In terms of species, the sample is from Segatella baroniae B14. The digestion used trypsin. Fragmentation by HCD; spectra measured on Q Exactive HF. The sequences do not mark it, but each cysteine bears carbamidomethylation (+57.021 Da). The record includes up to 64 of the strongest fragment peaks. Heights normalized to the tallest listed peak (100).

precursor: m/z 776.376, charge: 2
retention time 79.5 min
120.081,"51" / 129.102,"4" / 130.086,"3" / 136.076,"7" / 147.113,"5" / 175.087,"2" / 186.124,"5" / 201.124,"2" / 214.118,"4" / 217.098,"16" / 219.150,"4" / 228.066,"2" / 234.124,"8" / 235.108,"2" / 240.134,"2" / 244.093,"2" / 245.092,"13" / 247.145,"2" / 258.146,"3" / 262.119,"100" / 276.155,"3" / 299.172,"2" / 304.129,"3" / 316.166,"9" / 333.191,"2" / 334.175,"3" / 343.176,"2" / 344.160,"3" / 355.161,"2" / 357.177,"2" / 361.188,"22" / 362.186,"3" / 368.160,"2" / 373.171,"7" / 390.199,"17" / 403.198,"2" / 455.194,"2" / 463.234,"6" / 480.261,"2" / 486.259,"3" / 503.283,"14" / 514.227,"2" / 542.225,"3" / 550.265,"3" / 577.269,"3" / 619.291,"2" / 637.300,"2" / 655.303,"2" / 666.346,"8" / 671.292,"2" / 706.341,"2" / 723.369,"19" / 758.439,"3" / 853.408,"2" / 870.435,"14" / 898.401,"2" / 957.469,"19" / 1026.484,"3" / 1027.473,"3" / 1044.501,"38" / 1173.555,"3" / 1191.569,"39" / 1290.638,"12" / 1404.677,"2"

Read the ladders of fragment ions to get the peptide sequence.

Precursor record: m/z 776.376 | charge 2+ | neutral mass 1550.737 Da.

y ladder, read from the C-terminal end, beginning with water plus a proton (19.018):
y1 147.113: +128.095 = K
y2 276.155: +129.042 = E
y3 390.199: +114.044 = N
y4 503.283: +113.084 = L/I
y5 666.346: +163.063 = Y
y6 723.369: +57.023 = G
y7 870.435: +147.066 = F
y8 957.469: +87.034 = S
y9 1044.501: +87.032 = S
y10 1191.569: +147.068 = F
y11 1290.638: +99.069 = V
y12 1404.677: +114.039 = N
From: last y ion; to: whole peptide (MH+); difference: 147.07 = F

Starting from a proton (1.007), the b series reads from the N-terminus:
b2 262.119: +261.112 = tentatively F + N, order unknown
b3 361.188: +99.069 = V

The peptide that matches is FNVFSSFGYLNEK, with a calculated mass of 1550.741 Da. The steps do not tell L from I, so the letters chosen there are not shown by the ladders.

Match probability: 99%
Marked peaks: 147.113 y(1), 276.155 y(2), 390.199 y(3), 503.283 y(4), 666.346 y(5), 723.369 y(6), 362.186 y(6)^2, 870.435 y(7), 957.469 y(8), 1044.501 y(9), 1191.569 y(10), 1290.638 y(11), 1404.677 y(12), 262.119 b(2), 361.188 b(3), 129.102 y(1)-H2O, 130.086 y(1)-NH3, 258.146 y(2)-H2O, 373.171 y(3)-NH3, 486.259 y(4)-NH3, 706.341 y(6)-NH3, 853.408 y(7)-NH3, 1026.484 y(9)-H2O, 1027.473 y(9)-NH3, 1173.555 y(10)-H2O, 245.092 b(2)-NH3, 343.176 b(3)-H2O, 344.160 b(3)-NH3, 234.124 a(2), 333.191 a(3), 186.124 int NV-CO, 214.118 int NV, 217.098 int FS-H2O, 219.150 int VF-CO, 235.108 int FS, 244.093 int NE, 247.145 int VF, 316.166 int VFS-H2O, 334.175 int VFS, 357.177 int LNE, 368.160 int FGY, 455.194 int SFGY, 120.081 imm F, 136.076 imm Y